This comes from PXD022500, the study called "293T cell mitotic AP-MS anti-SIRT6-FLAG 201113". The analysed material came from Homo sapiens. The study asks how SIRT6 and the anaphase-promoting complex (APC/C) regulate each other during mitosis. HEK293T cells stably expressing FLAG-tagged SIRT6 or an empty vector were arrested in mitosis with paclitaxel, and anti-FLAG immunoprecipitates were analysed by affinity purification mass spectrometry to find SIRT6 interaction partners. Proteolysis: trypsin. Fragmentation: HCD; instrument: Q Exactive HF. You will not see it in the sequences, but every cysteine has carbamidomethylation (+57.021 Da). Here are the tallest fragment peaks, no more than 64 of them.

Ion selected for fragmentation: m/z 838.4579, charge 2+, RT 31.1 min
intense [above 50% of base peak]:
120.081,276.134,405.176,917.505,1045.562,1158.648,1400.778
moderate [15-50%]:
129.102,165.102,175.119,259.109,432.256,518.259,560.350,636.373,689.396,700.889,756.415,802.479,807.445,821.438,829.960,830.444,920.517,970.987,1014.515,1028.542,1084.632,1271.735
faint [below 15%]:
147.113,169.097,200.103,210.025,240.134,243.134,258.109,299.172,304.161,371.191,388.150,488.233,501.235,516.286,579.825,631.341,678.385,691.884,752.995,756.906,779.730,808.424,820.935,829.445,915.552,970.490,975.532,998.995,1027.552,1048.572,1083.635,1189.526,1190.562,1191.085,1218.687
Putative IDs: {"FQELLQDLEKKER": "99%"}
Calculated mass: 1674.8941 Da; Matched intensity: 69%; Cleavages seen: 11 of 12; Source protein: Large ribosomal subunit protein mL64 (GADD45GIP1, Q8TAE8); Residues: 175-187; Protein's organism: Homo sapiens; Neutral mass: 1674.901 Da; Residues the ladder does not order: F1-Q2
Explained peaks: 1045.562: y8, 276.134: b2, 1158.648: y9, 405.176: b3, 120.081: F immonium, 917.505: y7, 1400.778: y11, 802.479: y6, 175.119: y1, 560.350: y4, 700.889: y11(2+), 1271.735: y10, 1028.542: y8-NH3, 518.259: b4, 689.396: y5, 259.109: b2-NH3, 432.256: y3, 636.373: y10(2+), 371.191: internal-QEL, 829.445: parent-H2O(2+), 970.490: b8-NH3, 258.109: internal-QE, 243.134: internal-EL, 304.161: y2, 1027.552: y8-H2O, 501.235: b4-NH3, 388.150: b3-NH3, 691.884: y11-H2O(2+), 579.825: y9(2+), 631.341: b5